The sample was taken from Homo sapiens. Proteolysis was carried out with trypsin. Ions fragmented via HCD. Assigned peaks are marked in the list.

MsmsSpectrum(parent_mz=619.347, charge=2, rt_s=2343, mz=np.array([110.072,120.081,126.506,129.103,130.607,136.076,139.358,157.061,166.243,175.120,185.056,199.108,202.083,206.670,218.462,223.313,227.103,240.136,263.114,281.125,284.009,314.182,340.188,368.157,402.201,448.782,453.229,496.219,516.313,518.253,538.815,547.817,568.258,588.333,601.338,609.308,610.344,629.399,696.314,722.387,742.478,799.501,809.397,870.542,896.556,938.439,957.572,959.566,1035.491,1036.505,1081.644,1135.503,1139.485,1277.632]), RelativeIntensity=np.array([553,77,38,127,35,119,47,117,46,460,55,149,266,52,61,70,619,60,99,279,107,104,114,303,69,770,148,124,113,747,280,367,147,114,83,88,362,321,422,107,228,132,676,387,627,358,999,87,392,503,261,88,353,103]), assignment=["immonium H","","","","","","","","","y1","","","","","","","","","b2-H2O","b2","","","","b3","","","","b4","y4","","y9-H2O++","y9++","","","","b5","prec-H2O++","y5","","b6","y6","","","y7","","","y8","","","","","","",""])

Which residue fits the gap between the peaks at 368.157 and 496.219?
It works out to 128.062, which fits glutamine (Q) (residue mass 128.059).

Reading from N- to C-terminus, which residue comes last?
R, arginine.

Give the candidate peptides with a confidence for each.
(+42.01)-THSQLLIIDR
Probability: 99%
Other possibilities: none found